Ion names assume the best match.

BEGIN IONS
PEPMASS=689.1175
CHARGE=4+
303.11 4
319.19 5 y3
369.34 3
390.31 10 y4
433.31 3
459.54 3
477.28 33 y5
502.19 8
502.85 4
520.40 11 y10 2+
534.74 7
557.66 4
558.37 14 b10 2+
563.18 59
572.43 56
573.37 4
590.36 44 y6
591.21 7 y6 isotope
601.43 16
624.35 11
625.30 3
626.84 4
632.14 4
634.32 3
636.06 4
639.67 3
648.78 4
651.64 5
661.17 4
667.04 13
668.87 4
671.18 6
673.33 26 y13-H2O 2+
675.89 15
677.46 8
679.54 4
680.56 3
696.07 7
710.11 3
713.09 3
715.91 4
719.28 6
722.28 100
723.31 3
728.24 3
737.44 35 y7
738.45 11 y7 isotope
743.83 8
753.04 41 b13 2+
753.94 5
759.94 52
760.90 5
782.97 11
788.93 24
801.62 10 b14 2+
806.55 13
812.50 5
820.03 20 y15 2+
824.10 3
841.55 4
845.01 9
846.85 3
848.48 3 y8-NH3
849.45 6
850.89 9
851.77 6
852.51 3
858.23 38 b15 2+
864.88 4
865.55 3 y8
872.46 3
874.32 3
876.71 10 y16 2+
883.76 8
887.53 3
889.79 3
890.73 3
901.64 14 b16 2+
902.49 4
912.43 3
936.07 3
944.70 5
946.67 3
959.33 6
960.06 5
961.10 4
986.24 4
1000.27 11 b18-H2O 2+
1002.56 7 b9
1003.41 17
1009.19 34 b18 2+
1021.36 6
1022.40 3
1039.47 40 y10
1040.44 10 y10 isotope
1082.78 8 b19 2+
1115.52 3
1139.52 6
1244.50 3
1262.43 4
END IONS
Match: TPLDGIYEIIFKNPISSQFISADGK
ID confidence: 99%
Formula: C127H197N29O39 | Theoretical neutral mass: 2752.4323 Da | Precursor error: +3.1 ppm | Explained intensity: 40% | Cleavages seen: 12 of 24 | Measured neutral mass: 2752.441 Da | Stretches of unproven order: T1-I9, F11-N13, D23-K25

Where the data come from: Species listed for the study: Bathymodiolus thermophilus and Bathymodiolus azoricus. The sample: material: gill tissue. Protease used: trypsin. Fragment masses are of low resolution, good to about 0.5 m/z.